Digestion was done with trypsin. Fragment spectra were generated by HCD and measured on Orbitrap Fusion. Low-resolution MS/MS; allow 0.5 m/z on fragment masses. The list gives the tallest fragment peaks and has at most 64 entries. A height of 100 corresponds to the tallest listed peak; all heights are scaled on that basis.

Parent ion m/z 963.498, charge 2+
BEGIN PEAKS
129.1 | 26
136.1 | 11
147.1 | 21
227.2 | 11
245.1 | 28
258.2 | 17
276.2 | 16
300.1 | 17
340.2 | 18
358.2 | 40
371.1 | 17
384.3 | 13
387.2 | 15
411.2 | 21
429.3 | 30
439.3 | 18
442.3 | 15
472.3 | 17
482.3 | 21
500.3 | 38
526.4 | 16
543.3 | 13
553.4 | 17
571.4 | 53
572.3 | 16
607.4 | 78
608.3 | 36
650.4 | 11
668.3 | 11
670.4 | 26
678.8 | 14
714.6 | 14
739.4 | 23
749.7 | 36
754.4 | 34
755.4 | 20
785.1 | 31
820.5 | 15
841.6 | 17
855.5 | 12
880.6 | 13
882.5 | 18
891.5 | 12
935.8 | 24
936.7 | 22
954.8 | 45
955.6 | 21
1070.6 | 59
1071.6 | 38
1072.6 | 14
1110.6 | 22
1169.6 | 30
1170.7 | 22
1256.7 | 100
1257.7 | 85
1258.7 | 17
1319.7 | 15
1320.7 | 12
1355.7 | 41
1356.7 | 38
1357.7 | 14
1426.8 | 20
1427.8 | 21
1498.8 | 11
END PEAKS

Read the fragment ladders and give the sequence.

The neutral mass is 1924.981 Da for the 2+ precursor at m/z 963.498.

y ions in order from the C-terminus, measured from water plus a proton (19.018):
y1 147.1: +128.1 = K/Q
y2 276.2: +129.1 = E
y3 439.3: +163.1 = Y
y5 607.4: +168.1 = tentatively A + P, order unknown
y6 754.4: +147.0 = F
y7 882.5: +128.1 = K/Q
y9 1070.6: +188.1 = tentatively G + M, or S + T, order unknown
y10 1169.6: +99.0 = V
y11 1256.7: +87.1 = S
y12 1355.7: +99.0 = V
y13 1426.8: +71.1 = A
Gap from the last y ion to MH+: 499.2 = a stretch that the mass alone does not identify

Take a proton (1.007) as the start and read the b series from the N-terminus:
b2 245.1: +244.1 = tentatively D + E, or F + P, or L/I + M, or M(+15.99) + P, order unknown
b3 358.2: +113.1 = L/I
b4 429.3: +71.1 = A
b5 500.3: +71.0 = A
b6 571.4: +71.1 = A
b7 670.4: +99.0 = V
b? 1319.7: +649.3 = a stretch that the mass alone does not identify

That gives [244.1]LAAAVSV[188.1](K/Q)F[168.1]YE(K/Q); these steps do not settle the rest. L = Leu or Ile.

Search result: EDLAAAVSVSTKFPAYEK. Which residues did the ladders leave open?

ED accounts for the 244.1 gap (calc. 244.070).
ST accounts for the 188.1 gap (calc. 188.080).
PA accounts for the 168.1 gap (calc. 168.090).
Peptide mass: 1924.978 Da (calculated).

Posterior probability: 99%
Explained peaks: 129.1 [y1-H2O], 136.1 [imm. Y], 147.1 [y1], 227.2 [b2-H2O], 245.1 [b2], 258.2 [y2-H2O], 276.2 [y2], 340.2 [b3-H2O], 358.2 [b3], 411.2 [b4-H2O], 429.3 [b4], 439.3 [y3], 472.3 [a5], 482.3 [b5-H2O], 500.3 [b5], 543.3 [a6], 553.4 [b6-H2O], 571.4 [b6], 572.3 [b6 isotope], 607.4 [y5], 608.3 [y5 isotope], 670.4 [b7], 739.4 [b8-H2O], 749.7 [y14^2+], 754.4 [y6], 755.4 [y6 isotope], 785.1 [y15^2+], 841.6 [y16^2+], 882.5 [y7], 954.8 [prec-H2O^2+], 1070.6 [y9], 1071.6 [y9 isotope], 1169.6 [y10], 1170.7 [y10 isotope], 1256.7 [y11], 1257.7 [y11 isotope], 1319.7 [b13], 1320.7 [b13 isotope], 1355.7 [y12], 1356.7 [y12 isotope], 1426.8 [y13], 1427.8 [y13 isotope]